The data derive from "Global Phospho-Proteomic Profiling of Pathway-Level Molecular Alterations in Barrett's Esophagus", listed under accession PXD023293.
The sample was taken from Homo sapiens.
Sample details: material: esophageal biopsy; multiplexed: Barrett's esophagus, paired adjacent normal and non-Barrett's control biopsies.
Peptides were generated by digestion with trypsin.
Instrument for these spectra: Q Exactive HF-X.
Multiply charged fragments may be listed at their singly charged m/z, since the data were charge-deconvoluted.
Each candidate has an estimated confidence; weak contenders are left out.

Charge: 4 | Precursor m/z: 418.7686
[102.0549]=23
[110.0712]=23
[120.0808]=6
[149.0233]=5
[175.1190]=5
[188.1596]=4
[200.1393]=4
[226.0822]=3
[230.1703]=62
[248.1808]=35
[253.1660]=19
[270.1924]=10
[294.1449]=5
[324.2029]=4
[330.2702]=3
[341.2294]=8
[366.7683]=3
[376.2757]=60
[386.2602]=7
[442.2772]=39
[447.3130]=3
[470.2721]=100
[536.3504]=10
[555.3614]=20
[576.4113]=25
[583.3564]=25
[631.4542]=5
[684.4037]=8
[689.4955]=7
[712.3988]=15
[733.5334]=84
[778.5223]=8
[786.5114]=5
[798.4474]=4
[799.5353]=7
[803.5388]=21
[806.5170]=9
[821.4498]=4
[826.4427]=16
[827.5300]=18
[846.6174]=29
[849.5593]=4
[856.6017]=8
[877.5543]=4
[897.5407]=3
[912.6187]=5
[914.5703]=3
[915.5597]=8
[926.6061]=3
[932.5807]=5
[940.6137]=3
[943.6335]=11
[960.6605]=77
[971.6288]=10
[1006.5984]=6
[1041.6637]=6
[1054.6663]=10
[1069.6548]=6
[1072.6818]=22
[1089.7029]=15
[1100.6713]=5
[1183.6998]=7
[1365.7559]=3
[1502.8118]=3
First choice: LRAEIENIK(tmt)K(tmt) [very strong]
PTMs: a TMT 6/10/11-plex tag on K9 and a TMT 6/10/11-plex tag on K10 | Mass error: +0.2 ppm | Backbone bonds with an ion: 8 of 9 | Protein: Keratin, type II cytoskeletal 4 (KRT4, P19013) | Protein positions: 365-374 | Taxon: Homo sapiens | Stretches of unproven order: L1-R2
Fragment matches:
[102.0549]=23 = imm E
[110.0712]=23 = unassigned
[120.0808]=6 = unassigned
[149.0233]=5 = unassigned
[175.1190]=5 = unassigned
[188.1596]=4 = unassigned
[200.1393]=4 = unassigned
[226.0822]=3 = unassigned
[230.1703]=62 = tag ion
[248.1808]=35 = unassigned
[253.1660]=19 = b2-NH3+
[270.1924]=10 = b2+
[294.1449]=5 = unassigned
[324.2029]=4 = b3-NH3+
[330.2702]=3 = unassigned
[341.2294]=8 = b3+
[366.7683]=3 = unassigned
[376.2757]=60 = y1+
[386.2602]=7 = unassigned
[442.2772]=39 = a4+
[447.3130]=3 = unassigned
[470.2721]=100 = b4+
[536.3504]=10 = y5-H2O++
[555.3614]=20 = a5+
[576.4113]=25 = unassigned
[583.3564]=25 = b5+
[631.4542]=5 = unassigned
[684.4037]=8 = a6+
[689.4955]=7 = unassigned
[712.3988]=15 = b6+
[733.5334]=84 = y2+
[778.5223]=8 = unassigned
[786.5114]=5 = unassigned
[798.4474]=4 = a7+
[799.5353]=7 = unassigned
[803.5388]=21 = unassigned
[806.5170]=9 = unassigned
[821.4498]=4 = unassigned
[826.4427]=16 = b7+
[827.5300]=18 = unassigned
[846.6174]=29 = y3+
[849.5593]=4 = unassigned
[856.6017]=8 = unassigned
[877.5543]=4 = unassigned
[897.5407]=3 = unassigned
[912.6187]=5 = unassigned
[914.5703]=3 = unassigned
[915.5597]=8 = unassigned
[926.6061]=3 = unassigned
[932.5807]=5 = unassigned
[940.6137]=3 = unassigned
[943.6335]=11 = y4-NH3+
[960.6605]=77 = y4+
[971.6288]=10 = unassigned
[1006.5984]=6 = unassigned
[1041.6637]=6 = unassigned
[1054.6663]=10 = unassigned
[1069.6548]=6 = unassigned
[1072.6818]=22 = y5-NH3+
[1089.7029]=15 = y5+
[1100.6713]=5 = unassigned
[1183.6998]=7 = unassigned
[1365.7559]=3 = unassigned
[1502.8118]=3 = unassigned